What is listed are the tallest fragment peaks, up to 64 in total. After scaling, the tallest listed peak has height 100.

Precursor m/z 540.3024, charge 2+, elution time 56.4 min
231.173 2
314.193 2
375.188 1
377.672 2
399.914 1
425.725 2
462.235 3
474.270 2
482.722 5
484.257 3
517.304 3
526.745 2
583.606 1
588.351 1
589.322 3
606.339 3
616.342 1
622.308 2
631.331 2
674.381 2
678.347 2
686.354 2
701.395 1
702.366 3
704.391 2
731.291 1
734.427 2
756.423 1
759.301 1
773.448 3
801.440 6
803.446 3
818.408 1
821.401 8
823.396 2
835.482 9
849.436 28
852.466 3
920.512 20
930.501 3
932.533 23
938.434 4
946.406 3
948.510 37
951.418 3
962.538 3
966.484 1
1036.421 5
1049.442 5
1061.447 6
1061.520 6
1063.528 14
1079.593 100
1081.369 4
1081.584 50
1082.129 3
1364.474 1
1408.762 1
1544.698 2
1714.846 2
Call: FPTKPMFVI
Confidence: secure, 99%
Alternative assignments: none
PTMs: none
Elemental formula: C54H82N10O11S
Calculated monoisotopic mass: 1078.5885 Da
Error: +1.6 ppm
Backbone bonds with an ion: 7 of 8
Taxon: Homo sapiens
Precursor neutral mass: 1078.590 Da
Peak annotations: 231.17 [y2], 474.27 [b4], 606.34 [y5], 674.38 [a6], 702.37 [b6], 734.43 [y6], 835.48 [y7], 849.44 [b7], 920.51 [a8], 930.50 [b8-18], 932.53 [y8], 948.51 [b8], 1079.59 [precursor]

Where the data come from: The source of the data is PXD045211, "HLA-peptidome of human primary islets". Organism(s): Homo sapiens. Sample details: material: pancreatic islets; clinical group: non-diabetic donor; treatment: none (untreated); extract: HLA class I-bound peptides (W6/32 immunoprecipitation). Sample preparation did not include digestion with a protease. Measured on timsTOF SCP.